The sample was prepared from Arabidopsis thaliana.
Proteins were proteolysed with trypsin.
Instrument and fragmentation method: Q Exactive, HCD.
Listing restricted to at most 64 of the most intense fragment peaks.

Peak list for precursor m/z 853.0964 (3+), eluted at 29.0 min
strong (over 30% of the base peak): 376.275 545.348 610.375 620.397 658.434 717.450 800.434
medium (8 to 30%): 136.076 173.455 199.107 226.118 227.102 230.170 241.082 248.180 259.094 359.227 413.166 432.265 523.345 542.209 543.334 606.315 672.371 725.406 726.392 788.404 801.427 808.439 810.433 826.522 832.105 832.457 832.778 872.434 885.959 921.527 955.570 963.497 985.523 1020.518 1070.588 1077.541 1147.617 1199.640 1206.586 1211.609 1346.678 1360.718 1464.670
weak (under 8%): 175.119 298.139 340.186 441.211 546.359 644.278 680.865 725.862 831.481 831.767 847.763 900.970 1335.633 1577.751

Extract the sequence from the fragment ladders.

A precursor at m/z 853.0964 with charge 3+ means a neutral mass of 2556.267 Da.

y ladder (C-terminus first), start = water + proton (19.018):
y1 376.275: +357.257 = K(+229.16)
y2 523.345: +147.070 = F
y3 610.375: +87.030 = S
y4 725.406: +115.031 = D
y5 872.434: +147.028 = M(+15.99)
y6 985.523: +113.089 = L/I
y8 1211.609: +226.086 = possibly E + P (order not shown)
From the last y ion to the intact peptide (MH+): 1345.67 = an unassigned stretch

Beginning at a proton (1.007), read the b ions from the N-terminus:
b2 432.265: +431.258 = possibly A + M, or T + T, after taking off the terminal +229.16 (order not shown)
b3 545.348: +113.083 = L/I
b4 658.434: +113.086 = L/I
b6 826.522: +168.088 = possibly A + P (order not shown)
b7 955.570: +129.048 = E
b8 1070.588: +115.018 = D
b9 1199.640: +129.052 = E
b10 1346.678: +147.038 = M(+15.99)

Result: <gap 431.258>LL<gap 168.088>EDEM[Oxidation]<gap 226.086>LM[Oxidation]DSFK[TMT6plex], incomplete where a mass is shown. Each L may be isoleucine.

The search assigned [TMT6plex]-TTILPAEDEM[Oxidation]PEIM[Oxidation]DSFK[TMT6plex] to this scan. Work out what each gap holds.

Gap 431.258 -> [TMT6plex]-TT (431.258)
Gap 168.088 -> PA (168.090)
Gap 226.086 -> PE (226.095)
Total: 2556.274 Da calculated, 2556.267 Da from the precursor.

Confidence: 0.99
Peaks accounted for:
  230.170 intact tag
  298.139 int. PAE
  340.186 int. PEI
  376.275 y1+
  413.166 int. PAED
  432.265 b2+
  523.345 y2+
  542.209 int. PAEDE
  545.348 b3+
  606.315 y8++
  610.375 y3+
  658.434 b4+
  725.406 y4+
  808.439 y5-CH4SO+
  826.522 b6+
  831.767 prec-CH4SO+++
  832.105 prec-CH4SO+++ iso1
  872.434 y5+
  921.527 y6-CH4SO+
  955.570 b7+
  985.523 y6+
  1070.588 b8+
  1147.617 y8-CH4SO+
  1199.640 b9+
  1211.609 y8+
  1346.678 b10+